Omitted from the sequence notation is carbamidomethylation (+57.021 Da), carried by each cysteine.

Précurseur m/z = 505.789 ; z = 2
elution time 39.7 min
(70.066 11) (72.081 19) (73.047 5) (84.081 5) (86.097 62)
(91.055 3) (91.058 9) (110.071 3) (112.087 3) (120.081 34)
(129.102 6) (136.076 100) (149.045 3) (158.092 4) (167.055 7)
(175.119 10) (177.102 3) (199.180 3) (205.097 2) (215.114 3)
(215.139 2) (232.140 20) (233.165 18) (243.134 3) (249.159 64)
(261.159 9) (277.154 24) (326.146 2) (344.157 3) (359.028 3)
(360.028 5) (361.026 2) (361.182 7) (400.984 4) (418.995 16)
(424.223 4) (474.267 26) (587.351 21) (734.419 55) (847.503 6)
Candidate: YLFIIEGR
Reliability: firm, 99%
Alternative assignments: none
Modifications: none
Elemental formula: C49H75N11O12
Bonds covered: 7 of 7
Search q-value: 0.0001
Protein: SCP2 domain-containing protein (RIL182_03879, C7G5S2)
Measured neutral mass: 1009.563 Da
Peak assignments: {"L/I immonium": 86.10, "R-NH3 immonium": 112.09, "F immonium": 120.08, "Y immonium": 136.08, "y1-NH3+": 158.09, "y1+": 175.12, "y2-NH3+": 215.11, "internal-IE-CO": 215.14, "y2+": 232.14, "internal-LF-CO": 233.17, "internal-IE": 243.13, "a2+": 249.16, "internal-LF": 261.16, "b2+": 277.15, "y3-NH3+": 344.16, "y3+": 361.18, "b3+": 424.22, "y4+": 474.27, "y5+": 587.35, "y6+": 734.42, "y7+": 847.50}

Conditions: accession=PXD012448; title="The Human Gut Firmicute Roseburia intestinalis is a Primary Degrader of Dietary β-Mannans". The sample is from Roseburia intestinalis L1-82. The study asks how the gut Firmicute Roseburia intestinalis degrades dietary β-mannans. Cultures grown on YCFA with glucose or acetylated galactoglucomannan (AcGGM) as sole carbon source were compared by label-free proteomics of gel-fractionated proteins. Recorded for this sample: strain: L1-82; genome: PRJNA30005; medium: YCFA with 0.5% glucose; time: mid-exponential phase. Protease used: trypsin. Spectra were recorded on Q Exactive using HCD fragmentation.